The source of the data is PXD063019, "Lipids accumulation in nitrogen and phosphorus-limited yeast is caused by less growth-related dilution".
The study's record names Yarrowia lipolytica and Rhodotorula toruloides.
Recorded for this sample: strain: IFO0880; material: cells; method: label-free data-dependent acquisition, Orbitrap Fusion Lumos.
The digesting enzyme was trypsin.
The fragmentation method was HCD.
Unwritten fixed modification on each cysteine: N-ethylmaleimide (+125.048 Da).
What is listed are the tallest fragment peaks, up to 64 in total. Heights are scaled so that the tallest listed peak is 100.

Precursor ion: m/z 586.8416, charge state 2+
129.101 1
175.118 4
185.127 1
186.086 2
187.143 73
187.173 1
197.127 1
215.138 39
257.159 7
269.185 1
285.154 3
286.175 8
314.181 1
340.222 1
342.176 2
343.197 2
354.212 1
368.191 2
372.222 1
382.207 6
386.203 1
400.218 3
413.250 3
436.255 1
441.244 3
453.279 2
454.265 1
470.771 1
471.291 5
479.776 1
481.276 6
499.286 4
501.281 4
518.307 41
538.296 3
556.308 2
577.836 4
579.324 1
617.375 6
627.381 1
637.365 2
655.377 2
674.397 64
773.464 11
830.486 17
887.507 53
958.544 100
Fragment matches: y1 +R 175.118 | y4 +PFV 518.307 | y5 +V 617.375 | y6 +G 674.397 | y7 +V 773.464 | y8 +G 830.486 | y9 +G 887.507 | y10 +A 958.544 | y10(2+) 479.776 | b2 +TL 215.138 | b3 +A 286.175 | b4 +G 343.197 | b5 +G 400.218 | b6 +V 499.286 | b7 +G 556.308 | b8 +V 655.377 | y2-NH3 257.159 | y4-NH3 501.281 | b2-H2O 197.127 | b5-H2O 382.207 | b6-H2O 481.276 | b7-H2O 538.296 | b8-H2O 637.365 | a2 187.143 | a5 372.222 | a6 471.291 | a8 627.381 | p-H2O(2+) 577.836 | int(LA) 185.127 | int(AGG) 186.086 | int(AGGV) 285.154
Best hit: TLAGGVGVPFVR (near certain, 99%)
Mods: none; Formula: C54H89N15O14; Intensity explained: 95%; Bond coverage: 8 of 11; Observed mass: 1171.669 Da